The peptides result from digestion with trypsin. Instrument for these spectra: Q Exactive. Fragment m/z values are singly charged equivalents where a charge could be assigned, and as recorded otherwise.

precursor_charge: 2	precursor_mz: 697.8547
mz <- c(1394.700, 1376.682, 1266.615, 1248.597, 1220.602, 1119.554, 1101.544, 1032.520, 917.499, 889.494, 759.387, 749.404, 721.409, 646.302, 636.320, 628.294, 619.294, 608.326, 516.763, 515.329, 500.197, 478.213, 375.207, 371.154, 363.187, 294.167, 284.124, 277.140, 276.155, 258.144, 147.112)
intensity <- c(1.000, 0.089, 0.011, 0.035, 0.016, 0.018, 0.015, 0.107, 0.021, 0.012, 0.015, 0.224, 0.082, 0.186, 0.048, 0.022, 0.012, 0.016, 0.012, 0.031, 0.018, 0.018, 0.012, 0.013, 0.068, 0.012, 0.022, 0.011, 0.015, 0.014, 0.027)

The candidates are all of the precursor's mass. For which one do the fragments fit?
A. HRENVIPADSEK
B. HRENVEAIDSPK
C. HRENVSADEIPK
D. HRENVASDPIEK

A.

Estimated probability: 0.99
Assignments: {"147.112": "y1", "258.144": "y2-H2O", "276.155": "y2", "277.140": "b2-NH3", "284.124": "internal-PAD", "294.167": "b2", "363.187": "y3", "371.154": "internal-PADS", "375.207": "b6++", "478.213": "y4", "500.197": "internal-PADSE", "516.763": "b9++", "608.326": "a5", "619.294": "b5-NH3", "628.294": "y6-H2O", "636.320": "b5", "646.302": "y6", "721.409": "a6", "749.404": "b6", "759.387": "y7", "889.494": "a8", "917.499": "b8", "1032.520": "b9", "1101.544": "y10", "1119.554": "b10", "1220.602": "a11", "1248.597": "b11", "1394.700": "prec"}